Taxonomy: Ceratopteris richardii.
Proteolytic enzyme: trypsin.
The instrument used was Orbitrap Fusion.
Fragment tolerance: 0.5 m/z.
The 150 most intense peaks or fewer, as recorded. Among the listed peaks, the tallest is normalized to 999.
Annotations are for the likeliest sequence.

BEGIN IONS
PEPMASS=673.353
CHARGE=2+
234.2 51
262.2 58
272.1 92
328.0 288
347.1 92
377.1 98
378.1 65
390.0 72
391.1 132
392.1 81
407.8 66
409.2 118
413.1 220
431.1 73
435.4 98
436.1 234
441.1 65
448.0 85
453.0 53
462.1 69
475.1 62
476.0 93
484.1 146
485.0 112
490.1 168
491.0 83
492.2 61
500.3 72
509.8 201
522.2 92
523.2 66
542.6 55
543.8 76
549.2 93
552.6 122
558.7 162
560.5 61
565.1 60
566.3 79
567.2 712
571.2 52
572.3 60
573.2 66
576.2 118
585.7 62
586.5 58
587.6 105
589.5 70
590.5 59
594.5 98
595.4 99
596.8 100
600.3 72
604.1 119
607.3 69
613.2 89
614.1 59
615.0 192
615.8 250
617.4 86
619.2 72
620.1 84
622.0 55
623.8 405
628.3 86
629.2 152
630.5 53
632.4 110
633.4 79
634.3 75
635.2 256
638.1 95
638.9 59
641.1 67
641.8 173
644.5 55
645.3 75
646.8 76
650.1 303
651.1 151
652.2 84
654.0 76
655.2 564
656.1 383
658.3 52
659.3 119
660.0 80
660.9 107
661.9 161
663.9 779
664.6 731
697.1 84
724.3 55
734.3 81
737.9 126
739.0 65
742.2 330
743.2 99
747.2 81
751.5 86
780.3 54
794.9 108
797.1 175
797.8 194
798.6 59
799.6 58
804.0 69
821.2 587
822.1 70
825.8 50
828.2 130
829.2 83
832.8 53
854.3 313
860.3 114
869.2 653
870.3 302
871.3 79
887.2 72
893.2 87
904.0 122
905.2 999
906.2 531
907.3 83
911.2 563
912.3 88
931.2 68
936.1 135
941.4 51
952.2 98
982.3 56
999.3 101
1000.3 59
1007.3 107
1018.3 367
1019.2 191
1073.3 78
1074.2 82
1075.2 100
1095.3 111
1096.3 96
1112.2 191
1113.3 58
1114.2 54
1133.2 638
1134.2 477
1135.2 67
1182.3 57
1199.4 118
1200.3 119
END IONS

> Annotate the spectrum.
347.1 y3, 484.1 y4, 613.2 y5, 742.2 y6, 905.2 y7, 453.0 y7^2, 1018.3 y8, 509.8 y8^2, 1133.2 y9, 567.2 y9^2, 623.8 y10^2, 328.0 b3, 441.1 b4, 604.1 b5, 999.3 b8, 1199.4 b10, 887.2 y7-H2O, 413.1 a4, 663.9 parent-H2O^2, 743.2 y6 13C, 906.2 y7 13C, 1019.2 y8 13C, 1134.2 y9 13C

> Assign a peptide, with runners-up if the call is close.
VLDIYEEHLSK
Confidence in the match: high, 99%